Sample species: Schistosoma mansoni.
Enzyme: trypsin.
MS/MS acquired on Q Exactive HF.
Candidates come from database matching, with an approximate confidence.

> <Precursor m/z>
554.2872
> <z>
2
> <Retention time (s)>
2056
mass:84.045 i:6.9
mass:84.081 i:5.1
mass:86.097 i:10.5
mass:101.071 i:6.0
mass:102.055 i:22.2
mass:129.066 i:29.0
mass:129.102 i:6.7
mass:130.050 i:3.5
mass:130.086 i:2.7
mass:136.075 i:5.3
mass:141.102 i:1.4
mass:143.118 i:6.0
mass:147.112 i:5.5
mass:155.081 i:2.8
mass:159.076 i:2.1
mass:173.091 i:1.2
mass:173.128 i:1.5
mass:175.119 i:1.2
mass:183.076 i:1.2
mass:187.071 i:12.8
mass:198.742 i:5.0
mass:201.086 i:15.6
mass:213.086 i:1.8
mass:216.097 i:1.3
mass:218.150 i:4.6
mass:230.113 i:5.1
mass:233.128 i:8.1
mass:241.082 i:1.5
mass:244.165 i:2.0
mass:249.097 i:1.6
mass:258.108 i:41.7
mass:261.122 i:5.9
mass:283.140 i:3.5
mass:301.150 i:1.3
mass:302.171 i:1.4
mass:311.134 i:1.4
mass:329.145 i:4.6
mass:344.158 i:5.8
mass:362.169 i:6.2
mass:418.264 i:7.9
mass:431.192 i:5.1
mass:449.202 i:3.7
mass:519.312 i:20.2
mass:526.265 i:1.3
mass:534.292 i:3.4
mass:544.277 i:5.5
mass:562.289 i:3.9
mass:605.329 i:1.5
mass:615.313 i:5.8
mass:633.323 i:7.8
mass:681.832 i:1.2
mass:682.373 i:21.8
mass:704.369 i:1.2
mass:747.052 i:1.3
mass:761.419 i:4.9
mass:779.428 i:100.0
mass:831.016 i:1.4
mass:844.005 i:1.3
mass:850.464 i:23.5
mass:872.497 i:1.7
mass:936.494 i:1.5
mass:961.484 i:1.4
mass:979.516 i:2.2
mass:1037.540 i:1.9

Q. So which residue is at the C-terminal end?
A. Lysine (K).

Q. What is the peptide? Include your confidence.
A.
1. AGEAPYTSLAK - 99%

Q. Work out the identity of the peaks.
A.
| m/z | ion |
|---|---|
| 84.045 | imm E-H2O |
| 84.081 | imm K-NH3 |
| 86.097 | imm L/I |
| 101.071 | a2 |
| 102.055 | imm E |
| 129.066 | b2 |
| 129.102 | y1-H2O |
| 130.086 | y1-NH3 |
| 136.075 | imm Y |
| 147.112 | y1 |
| 159.076 | internal GE-CO |
| 173.091 | internal EA-CO |
| 183.076 | internal EA-H2O |
| 187.071 | internal GE |
| 201.086 | internal EA |
| 218.150 | y2 |
| 230.113 | a3 |
| 233.128 | internal PY-CO |
| 258.108 | b3 |
| 261.122 | internal PY |
| 301.150 | a4 |
| 302.171 | internal TSL |
| 311.134 | b4-H2O |
| 329.145 | b4 |
| 344.158 | internal PYT-H2O |
| 362.169 | internal PYT |
| 418.264 | y4 |
| 449.202 | internal PYTS |
| 519.312 | y5 |
| 562.289 | internal PYTSL |
| 633.323 | internal PYTSLA |
| 682.373 | y6 |
| 761.419 | y7-H2O |
| 779.428 | y7 |
| 850.464 | y8 |
| 979.516 | y9 |

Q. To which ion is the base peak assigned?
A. m/z 779.428 is labelled y7, which refers to the last 7 residues (PYTSLAK), charge 1+.

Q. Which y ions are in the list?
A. y1, y2, y4, y5, y6, y7, y8 and y9.

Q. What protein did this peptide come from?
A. Anion exchange protein (G4VMR3), residues 260 to 270.